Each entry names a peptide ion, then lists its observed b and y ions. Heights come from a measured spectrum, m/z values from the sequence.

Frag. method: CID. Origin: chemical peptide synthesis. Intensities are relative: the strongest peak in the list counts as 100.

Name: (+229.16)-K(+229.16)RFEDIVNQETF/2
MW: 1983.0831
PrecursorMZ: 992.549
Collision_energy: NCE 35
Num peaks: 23
524.235 3 y4
587.428 7 b1
624.379 11 b6^2+
638.278 2 y5
673.913 15 b7^2+
699.338 5 y11^2+
730.935 28 b8^2+
737.346 3 y6
743.529 18 b2
794.964 61 b9^2+
850.430 25 y7
859.486 100 b10^2+
890.598 6 b3
910.009 72 b11^2+
965.457 13 y8
1019.640 20 b4
1134.667 86 b5
1247.751 11 b6
1346.820 18 b7
1397.670 6 y11
1460.863 8 b8
1588.921 2 b9
1717.964 1 b10

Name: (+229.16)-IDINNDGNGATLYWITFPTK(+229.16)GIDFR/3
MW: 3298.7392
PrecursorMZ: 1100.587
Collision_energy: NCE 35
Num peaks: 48
322.187 9 y2
343.254 2 b1
437.214 1 y3
458.281 10 b2
571.365 14 b3
581.843 2 y8^2+
607.320 5 y5
655.377 2 y9^2+
685.408 5 b4
705.901 13 y10^2+
762.443 3 y11^2+
799.451 5 b5
855.482 6 y12^2+
914.478 25 b6
937.014 7 y13^2+
964.578 3 y6
971.500 2 b7
993.556 4 y14^2+
1044.080 6 y15^2+
1065.625 16 y7
1079.599 21 y16^2+
1085.542 9 b8
1142.564 3 b9
1162.678 24 y8
1165.131 2 y18^2+
1193.641 33 y19^2+
1213.601 5 b10
1251.155 2 y20^2+
1308.176 1 y21^2+
1309.747 11 y9
1314.649 4 b11
1347.221 6 b20^2+
1365.198 6 y22^2+
1375.731 2 b21^2+
1410.794 21 y10
1421.740 19 y23^2+
1427.733 8 b12
1432.273 7 b22^2+
1479.253 10 y24^2+
1489.787 100 b23^2+
1523.878 8 y11
1563.321 7 b24^2+
1590.796 13 b13
1709.958 6 y12
1776.875 2 b14
1873.021 4 y13
1889.959 3 b15
1991.007 3 b16

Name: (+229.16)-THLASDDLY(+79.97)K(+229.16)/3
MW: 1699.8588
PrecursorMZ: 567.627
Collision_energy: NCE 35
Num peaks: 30
188.642 1 y1^2+
234.642 2 b2^2+
291.184 17 b3^2+
326.703 22 b4^2+
331.218 4 b1
366.698 36 y3^2+
370.219 19 b5^2+
376.276 73 y1
424.212 25 y4^2+
427.732 67 b6^2+
468.277 36 b2
481.725 9 y5^2+
485.246 100 b7^2+
525.241 33 y6^2+
541.788 98 b8^2+
560.760 8 y7^2+
581.361 15 b3
617.302 9 y8^2+
619.305 92 y2
652.398 26 b4
663.302 20 b9^2+
685.831 2 y9^2+
732.389 36 y3
739.430 6 b5
847.416 30 y4
854.457 12 b6
962.443 8 y5
969.484 12 b7
1049.475 8 y6
1120.512 2 y7

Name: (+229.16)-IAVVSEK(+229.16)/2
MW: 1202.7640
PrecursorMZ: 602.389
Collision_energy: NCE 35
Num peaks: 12
343.254 47 b1
376.276 54 y1
414.291 66 b2
505.318 15 y2
513.360 83 b3
592.350 59 y3
612.428 30 b4
691.419 83 y4
699.460 13 b5
790.487 54 y5
828.503 21 b6
861.524 100 y6

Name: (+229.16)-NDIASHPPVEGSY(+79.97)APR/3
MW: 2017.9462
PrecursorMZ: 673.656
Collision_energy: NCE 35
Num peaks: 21
272.172 1 y2
434.230 6 b6^2+
459.240 9 b2
482.756 2 b7^2+
528.232 8 y9^2+
572.324 3 b3
576.758 100 y10^2+
580.817 9 b9^2+
586.238 2 y4
643.361 6 b4
645.338 15 b10^2+
730.393 26 b5
780.864 6 y14^2+
838.880 2 b13^2+
859.335 3 y7
867.452 50 b6
874.398 3 b14^2+
922.924 2 b15^2+
958.403 2 y8
1055.456 13 y9
1152.509 8 y10

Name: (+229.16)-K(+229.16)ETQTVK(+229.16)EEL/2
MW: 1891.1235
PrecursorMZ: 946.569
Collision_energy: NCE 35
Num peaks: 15
523.816 1 b5^2+
587.428 15 b1
588.837 3 y8^2+
716.471 18 b2
747.445 22 y4
751.979 32 b7^2+
816.500 67 b8^2+
817.518 6 b3
846.513 8 y5
881.022 100 b9^2+
1046.625 10 b5
1075.620 5 y7
1145.693 14 b6
1176.667 14 y8
1305.710 13 y9

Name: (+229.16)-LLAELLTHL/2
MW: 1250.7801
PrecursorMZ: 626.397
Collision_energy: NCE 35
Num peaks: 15
269.161 33 y2
343.254 9 b1
370.208 22 y3
456.338 8 b2
483.293 16 y4
527.375 27 b3
560.850 100 b8^2+
596.377 17 y5
656.418 30 b4
725.419 2 y6
769.502 39 b5
796.456 4 y7
882.586 61 b6
909.540 6 y8
983.634 93 b7

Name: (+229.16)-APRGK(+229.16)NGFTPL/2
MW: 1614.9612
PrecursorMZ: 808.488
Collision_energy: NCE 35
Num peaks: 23
229.155 2 y2
301.207 11 b1
330.202 2 y3
398.260 3 b2
484.824 4 b5^2+
541.845 18 b6^2+
554.361 7 b3
570.356 12 b7^2+
609.861 2 y9^2+
611.383 2 b4
643.890 57 b8^2+
658.388 19 y10^2+
694.414 100 b9^2+
742.941 30 b10^2+
968.641 2 b5
1005.593 2 y7
1062.615 12 y8
1082.683 2 b6
1139.705 1 b7
1218.716 1 y9
1286.773 9 b8
1315.768 16 y10
1387.821 18 b9